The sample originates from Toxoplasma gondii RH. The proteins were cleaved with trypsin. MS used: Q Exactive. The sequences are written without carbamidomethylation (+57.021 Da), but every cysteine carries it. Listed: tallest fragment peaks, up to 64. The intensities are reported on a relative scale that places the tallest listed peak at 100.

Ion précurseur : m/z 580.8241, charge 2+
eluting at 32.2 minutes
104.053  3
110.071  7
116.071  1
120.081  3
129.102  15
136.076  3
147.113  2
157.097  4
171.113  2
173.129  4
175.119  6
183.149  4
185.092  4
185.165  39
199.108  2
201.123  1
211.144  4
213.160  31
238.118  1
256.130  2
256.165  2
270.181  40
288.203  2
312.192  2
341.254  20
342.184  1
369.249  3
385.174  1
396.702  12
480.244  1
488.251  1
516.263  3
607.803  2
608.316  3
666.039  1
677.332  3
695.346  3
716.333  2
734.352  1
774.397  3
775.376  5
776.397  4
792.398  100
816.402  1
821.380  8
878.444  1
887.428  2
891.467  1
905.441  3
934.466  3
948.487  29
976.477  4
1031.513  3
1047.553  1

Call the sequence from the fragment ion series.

Taking the precursor at m/z 580.8241 with its charge of 2+, we get a neutral mass of 1159.634 Da.

y-ion ladder, read starting at the C-terminus, from H2O plus a proton (19.018):
y1 175.119: +156.101 = R
y? 608.316: +433.197 = an unresolved gap
y? 695.346: +87.030 = S
y? 792.398: +97.052 = P
y? 891.467: +99.069 = V
y? 948.487: +57.020 = G
y? 1047.553: +99.066 = V
Subtract the last y ion from the whole peptide (MH+): 113.09 = L/I

The b series goes from the N-terminus, and its starting value is a proton (1.007):
b2 213.160: +212.153 = a gap that could be L/I + V
b3 270.181: +57.021 = G
b4 369.249: +99.068 = V

These steps get as far as LVGVPS<gap 433.197>R, leaving the gaps open. Leu and Ile weigh the same, so both are written L.

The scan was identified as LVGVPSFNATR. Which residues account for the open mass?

- FNAT: calculated 433.196, observed 433.197
The peptide's calculated mass is 1159.635 Da.

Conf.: firm, 99%
Annotated peaks: 175.119 y1, 608.316 y5, 695.346 y6, 792.398 y7, 396.702 y7 2+, 891.467 y8, 948.487 y9, 1047.553 y10, 213.160 b2, 270.181 b3, 369.249 b4, 677.332 y6-H2O, 775.376 y7-NH3, 185.165 a2, 341.254 a4, 129.102 internal-VG-CO, 157.097 internal-VG, 256.165 internal-VGV, 120.081 immonium F
Probable co-eluting peptide: SPAEVIEEMR/2 at m/z 580.78, with 185.092 b2, 256.130 b3, 385.174 b4, 776.397 y6, 905.441 y7, 976.477 y8